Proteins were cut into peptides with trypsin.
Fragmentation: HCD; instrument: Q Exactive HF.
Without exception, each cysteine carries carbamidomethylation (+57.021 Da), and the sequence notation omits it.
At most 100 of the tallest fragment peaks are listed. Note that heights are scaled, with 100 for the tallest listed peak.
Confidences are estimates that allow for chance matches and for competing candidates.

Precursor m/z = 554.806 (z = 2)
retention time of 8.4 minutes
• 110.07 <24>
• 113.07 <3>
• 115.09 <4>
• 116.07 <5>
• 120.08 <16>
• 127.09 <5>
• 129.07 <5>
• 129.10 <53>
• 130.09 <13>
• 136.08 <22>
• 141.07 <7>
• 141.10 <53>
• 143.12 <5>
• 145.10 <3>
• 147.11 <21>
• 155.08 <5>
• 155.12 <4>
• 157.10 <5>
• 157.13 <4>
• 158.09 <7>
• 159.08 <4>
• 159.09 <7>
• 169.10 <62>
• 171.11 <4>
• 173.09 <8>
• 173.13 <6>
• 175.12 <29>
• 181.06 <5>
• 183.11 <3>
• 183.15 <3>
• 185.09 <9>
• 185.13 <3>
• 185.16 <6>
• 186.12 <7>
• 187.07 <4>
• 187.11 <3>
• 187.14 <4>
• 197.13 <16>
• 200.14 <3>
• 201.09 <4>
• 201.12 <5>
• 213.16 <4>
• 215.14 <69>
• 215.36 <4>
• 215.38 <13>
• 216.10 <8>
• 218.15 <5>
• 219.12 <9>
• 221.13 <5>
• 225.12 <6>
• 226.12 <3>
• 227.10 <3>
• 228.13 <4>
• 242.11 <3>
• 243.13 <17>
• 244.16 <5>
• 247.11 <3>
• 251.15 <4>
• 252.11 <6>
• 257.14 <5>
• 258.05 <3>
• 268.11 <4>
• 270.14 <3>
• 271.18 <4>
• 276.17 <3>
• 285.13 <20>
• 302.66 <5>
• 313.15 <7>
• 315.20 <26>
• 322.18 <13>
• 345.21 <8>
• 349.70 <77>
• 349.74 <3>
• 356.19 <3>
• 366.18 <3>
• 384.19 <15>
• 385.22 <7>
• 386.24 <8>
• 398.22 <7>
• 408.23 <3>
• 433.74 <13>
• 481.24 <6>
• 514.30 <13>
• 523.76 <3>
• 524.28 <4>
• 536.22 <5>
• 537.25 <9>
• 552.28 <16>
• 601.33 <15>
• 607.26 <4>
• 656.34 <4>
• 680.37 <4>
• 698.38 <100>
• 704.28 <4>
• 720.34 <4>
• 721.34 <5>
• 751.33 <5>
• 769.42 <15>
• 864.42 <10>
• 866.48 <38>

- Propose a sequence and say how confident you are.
  ELPAPSGAAPAK [99%]

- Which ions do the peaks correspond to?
    129.07 internal GA
  129.10 y1-18
  130.09 y1-17
  141.10 internal PA-28
  147.11 y1
  157.10 internal PS-28
  169.10 internal PA
  185.09 internal PS
  200.14 y2-18
  201.12 y2-17
  215.14 a2
  216.10 internal SGA
  218.15 y2
  225.12 b2-18
  242.11 internal PSG
  243.13 b2
  313.15 internal APSG
  315.20 y3
  322.18 b3-18
  349.70 y8(2+)
  384.19 internal PSGAA
  386.24 y4
  433.74 y10(2+)
  481.24 internal PAPSGA
  514.30 y6
  601.33 y7
  680.37 y8-18
  698.38 y8
  769.42 y9
  866.48 y10

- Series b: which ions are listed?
  b2.

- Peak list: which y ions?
  y1, y2, y3, y4, y6, y7, y8, y9 and y10.

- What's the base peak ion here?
  At m/z 698.38 the ion is y8, which denotes the last 8 residues (PSGAAPAK), charge 1+.